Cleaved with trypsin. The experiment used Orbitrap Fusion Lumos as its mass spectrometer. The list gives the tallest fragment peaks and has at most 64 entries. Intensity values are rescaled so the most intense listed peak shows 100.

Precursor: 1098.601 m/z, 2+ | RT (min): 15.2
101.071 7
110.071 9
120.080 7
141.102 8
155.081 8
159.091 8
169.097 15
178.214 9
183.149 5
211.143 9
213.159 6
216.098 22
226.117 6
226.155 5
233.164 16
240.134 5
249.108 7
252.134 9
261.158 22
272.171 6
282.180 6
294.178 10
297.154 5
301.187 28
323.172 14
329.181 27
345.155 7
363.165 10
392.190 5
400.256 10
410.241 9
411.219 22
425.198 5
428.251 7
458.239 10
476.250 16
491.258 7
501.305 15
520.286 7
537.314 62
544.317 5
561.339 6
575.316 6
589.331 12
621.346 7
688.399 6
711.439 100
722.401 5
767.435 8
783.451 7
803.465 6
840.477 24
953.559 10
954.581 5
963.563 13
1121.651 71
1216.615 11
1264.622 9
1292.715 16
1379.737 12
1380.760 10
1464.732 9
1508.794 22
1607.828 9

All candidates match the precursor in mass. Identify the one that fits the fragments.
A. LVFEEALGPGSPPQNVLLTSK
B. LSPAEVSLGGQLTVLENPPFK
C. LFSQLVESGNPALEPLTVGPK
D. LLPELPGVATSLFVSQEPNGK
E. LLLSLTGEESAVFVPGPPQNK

Final answer: C, LFSQLVESGNPALEPLTVGPK.

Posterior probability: 0.99
Peaks accounted for: 101.07 imm(Q); 120.08 imm(F); 141.10 internal PA-CO; 155.08 internal GP; 169.10 internal PA; 183.15 internal PL-CO; 211.14 internal PL; 213.16 internal LV; 216.10 internal SQ; 226.16 y2-H2O; 233.16 a2; 261.16 b2; 282.18 internal PAL; 301.19 y3; 329.18 internal SQL; 345.16 internal FSQ-H2O; 363.17 internal FSQ; 400.26 y4; 411.22 internal PALE; 428.25 internal SQLV; 458.24 b4-H2O; 476.25 b4; 501.31 y5; 561.34 y11++; 589.33 b5; 688.40 b6; 711.44 y7; 840.48 y8; 953.56 y9; 1121.65 y11; 1292.72 y13; 1379.74 y14; 1508.79 y15